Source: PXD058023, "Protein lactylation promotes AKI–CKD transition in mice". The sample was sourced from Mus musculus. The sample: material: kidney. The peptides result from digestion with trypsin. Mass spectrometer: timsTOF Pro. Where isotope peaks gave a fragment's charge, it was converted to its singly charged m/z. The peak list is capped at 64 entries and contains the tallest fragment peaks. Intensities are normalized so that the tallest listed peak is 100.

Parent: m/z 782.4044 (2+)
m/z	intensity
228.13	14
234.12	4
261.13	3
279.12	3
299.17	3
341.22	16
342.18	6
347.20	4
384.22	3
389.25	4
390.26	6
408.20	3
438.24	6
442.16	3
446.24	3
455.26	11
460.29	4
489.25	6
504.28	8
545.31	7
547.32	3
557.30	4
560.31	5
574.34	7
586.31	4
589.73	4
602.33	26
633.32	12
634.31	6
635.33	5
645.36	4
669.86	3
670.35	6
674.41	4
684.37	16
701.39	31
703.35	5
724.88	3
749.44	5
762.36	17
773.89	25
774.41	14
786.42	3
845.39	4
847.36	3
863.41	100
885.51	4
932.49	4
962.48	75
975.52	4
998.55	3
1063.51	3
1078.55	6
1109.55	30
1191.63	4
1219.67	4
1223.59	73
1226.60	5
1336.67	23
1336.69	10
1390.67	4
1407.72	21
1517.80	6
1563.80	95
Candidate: GVAINFVTEEDK[+86.0368]R 0.90
Error: +0.1 ppm
Share of listed intensity explained: 76%
Backbone bonds with an ion: 10 of 12
Taxon: Mus musculus
Precursor neutral mass: 1562.794 Da
Order taken from the database: G1-V2, K12-R13
Peaks accounted for: y(6) (863.41); parent (1563.80); y(7) (962.48); y(9) (1223.59); b(7) (701.39); y(8) (1109.55); b(6) (602.33); parent-17(2+) (773.89); y(10) (1336.67); y(11) (1407.72); y(5) (762.36); b(4) (341.22); b(7)-17 (684.37); b(3) (228.13); y(4) (633.32); b(5) (455.26); y(3) (504.28); b(5)-17 (438.24); y(11)-17 (1390.67); y(2) (389.25); y(6)-18 (845.39); internal AINF (446.24)